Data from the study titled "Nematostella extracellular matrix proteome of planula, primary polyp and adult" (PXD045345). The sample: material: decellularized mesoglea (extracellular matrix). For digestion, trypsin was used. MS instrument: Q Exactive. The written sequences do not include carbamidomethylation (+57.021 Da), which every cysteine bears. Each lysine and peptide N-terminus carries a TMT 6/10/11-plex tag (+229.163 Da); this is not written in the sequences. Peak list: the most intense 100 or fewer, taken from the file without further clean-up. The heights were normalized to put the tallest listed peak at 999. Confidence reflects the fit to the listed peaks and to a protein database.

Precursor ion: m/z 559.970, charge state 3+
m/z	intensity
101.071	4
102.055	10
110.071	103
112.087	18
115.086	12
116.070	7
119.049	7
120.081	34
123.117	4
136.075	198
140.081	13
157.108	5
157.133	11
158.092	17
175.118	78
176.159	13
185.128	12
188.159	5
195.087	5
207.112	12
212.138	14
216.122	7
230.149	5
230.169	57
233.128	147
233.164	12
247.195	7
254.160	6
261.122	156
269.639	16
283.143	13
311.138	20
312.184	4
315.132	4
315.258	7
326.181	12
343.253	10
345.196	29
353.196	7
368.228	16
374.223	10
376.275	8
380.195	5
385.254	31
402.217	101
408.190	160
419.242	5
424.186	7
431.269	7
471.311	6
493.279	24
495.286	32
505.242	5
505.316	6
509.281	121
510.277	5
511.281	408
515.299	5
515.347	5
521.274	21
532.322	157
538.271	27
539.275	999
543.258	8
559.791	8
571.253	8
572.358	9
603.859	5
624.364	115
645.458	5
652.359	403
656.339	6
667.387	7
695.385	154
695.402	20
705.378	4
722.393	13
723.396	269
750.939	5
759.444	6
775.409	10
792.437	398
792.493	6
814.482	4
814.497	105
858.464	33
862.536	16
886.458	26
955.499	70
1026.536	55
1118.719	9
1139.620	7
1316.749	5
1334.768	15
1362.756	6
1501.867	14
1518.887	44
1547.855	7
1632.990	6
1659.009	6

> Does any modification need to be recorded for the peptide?
Modifications to report: none.

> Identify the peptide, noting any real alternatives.
1. DGHLAYPYFIPR | 0.99

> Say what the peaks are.
imm. H = 110.071; imm. R-NH3 = 112.087; imm. F = 120.081; imm. Y = 136.075; y1-H2O = 157.108; internal-LA-CO = 157.133; y1-NH3 = 158.092; y1 = 175.118; internal-LA = 185.128; internal-GH = 195.087; intact tag = 230.169; internal-YP-CO = 233.128; y2-H2O = 254.160; internal-YP = 261.122; internal-YF-CO = 283.143; internal-YF = 311.138; b1 = 345.196; b5-H2O++ = 353.196; y3-NH3 = 368.228; a2 = 374.223; y3 = 385.254; b2 = 402.217; internal-PYF = 408.190; internal-YPY = 424.186; a3 = 511.281; y4-NH3 = 515.299; internal-PYFI = 521.274; y4 = 532.322; b3 = 539.275; internal-YPYF = 571.253; a4 = 624.364; b4 = 652.359; y5 = 695.385; a5 = 695.402; b5-H2O = 705.378; b5 = 723.396; y6-NH3 = 775.409; y6 = 792.437; a6 = 858.464; b6 = 886.458; y7 = 955.499; y8 = 1026.536; y9 = 1139.620